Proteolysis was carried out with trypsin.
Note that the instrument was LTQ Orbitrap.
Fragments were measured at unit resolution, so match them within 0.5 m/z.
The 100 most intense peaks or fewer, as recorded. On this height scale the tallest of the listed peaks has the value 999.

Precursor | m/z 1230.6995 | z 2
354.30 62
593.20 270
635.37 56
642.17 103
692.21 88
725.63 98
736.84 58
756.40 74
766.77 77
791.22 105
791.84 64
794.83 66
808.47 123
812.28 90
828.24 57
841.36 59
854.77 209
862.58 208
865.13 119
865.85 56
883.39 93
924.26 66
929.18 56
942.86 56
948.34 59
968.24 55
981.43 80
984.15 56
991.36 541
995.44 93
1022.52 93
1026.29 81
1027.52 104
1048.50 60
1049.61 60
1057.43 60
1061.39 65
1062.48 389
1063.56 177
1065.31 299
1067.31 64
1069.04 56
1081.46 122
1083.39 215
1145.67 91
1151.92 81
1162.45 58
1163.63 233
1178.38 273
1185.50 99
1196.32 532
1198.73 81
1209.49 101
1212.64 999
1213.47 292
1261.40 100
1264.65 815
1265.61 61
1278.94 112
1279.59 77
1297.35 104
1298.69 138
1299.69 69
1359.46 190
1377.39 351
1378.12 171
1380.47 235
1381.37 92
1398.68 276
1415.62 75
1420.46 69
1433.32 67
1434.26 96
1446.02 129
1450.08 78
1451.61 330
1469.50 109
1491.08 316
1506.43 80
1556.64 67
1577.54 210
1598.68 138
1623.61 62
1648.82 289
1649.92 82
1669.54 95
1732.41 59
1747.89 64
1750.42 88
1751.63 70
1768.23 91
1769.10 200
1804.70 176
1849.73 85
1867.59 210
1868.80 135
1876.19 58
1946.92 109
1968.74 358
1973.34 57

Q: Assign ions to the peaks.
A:
593.20,y5+
692.21,y6+
791.22,y7+
862.58,y8+
991.36,y9+
1062.48,y10+
1163.63,y11+
1264.65,y12+
1377.39,y13+
1491.08,y14+
1577.54,y15+
1648.82,y16+
1747.89,y17+
1804.70,y18+
1946.92,y20+
812.28,b9+
883.39,b10+
1083.39,b12+
1196.32,b13+
1398.68,b15+
1469.50,b16+
1598.68,b17+
1669.54,b18+
1968.74,b21+
736.84,y14-H2O++
1065.31,b12-H2O+
1279.59,b14-H2O+
1451.61,b16-H2O+
1063.56,y10+ iso1
1265.61,y12+ iso1
1649.92,y16+ iso1

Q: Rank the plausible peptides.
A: TALLDAAGVASLLTTAEAVVTEIPK[+6.0201], 0.99